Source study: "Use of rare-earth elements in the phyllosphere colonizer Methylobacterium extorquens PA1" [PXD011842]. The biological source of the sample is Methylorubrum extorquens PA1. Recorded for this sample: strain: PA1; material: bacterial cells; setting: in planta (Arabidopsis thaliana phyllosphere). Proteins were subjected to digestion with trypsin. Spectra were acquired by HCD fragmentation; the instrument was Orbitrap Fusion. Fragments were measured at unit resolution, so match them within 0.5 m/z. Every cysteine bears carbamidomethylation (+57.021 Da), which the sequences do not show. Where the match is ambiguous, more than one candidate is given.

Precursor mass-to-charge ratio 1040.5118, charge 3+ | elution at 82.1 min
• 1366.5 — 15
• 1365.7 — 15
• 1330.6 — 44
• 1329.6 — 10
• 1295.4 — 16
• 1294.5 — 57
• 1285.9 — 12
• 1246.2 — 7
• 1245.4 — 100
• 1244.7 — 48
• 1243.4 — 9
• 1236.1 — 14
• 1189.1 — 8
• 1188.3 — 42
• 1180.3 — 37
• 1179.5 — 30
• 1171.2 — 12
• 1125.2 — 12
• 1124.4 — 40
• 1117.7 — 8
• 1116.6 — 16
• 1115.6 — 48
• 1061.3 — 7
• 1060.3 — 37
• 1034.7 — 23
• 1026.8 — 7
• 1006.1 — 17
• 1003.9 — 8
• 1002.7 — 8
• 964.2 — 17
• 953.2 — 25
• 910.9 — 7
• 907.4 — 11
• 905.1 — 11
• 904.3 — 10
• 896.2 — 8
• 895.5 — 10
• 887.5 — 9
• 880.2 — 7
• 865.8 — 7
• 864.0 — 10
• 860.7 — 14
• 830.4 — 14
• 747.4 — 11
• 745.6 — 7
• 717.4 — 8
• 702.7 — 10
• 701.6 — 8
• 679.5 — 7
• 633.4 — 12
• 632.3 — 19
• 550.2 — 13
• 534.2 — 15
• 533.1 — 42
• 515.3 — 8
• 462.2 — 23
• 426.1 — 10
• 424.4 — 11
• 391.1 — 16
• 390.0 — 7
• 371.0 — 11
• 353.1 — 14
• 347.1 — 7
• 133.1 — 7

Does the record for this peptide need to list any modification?
Negative.

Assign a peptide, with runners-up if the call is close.
DDCAAVLQQTLDEEKATDQKLTALAESR - 99%

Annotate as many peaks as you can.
{"391.1": "b3+ or y3+", "462.2": "y4+", "533.1": "b5+", "534.2": "b5+ isotope", "632.3": "b6+", "717.4": "a7+", "747.4": "y7+", "895.5": "y16++", "953.2": "y17++", "964.2": "y26+++", "1002.7": "b18++", "1034.7": "p-H2O+++", "1060.3": "y19++", "1124.4": "y20++", "1188.3": "y21++", "1236.1": "y22-NH3++ or y22-H2O++", "1244.7": "y22++", "1294.5": "y23++", "1329.6": "b24++ or y24++", "1330.6": "b12+"}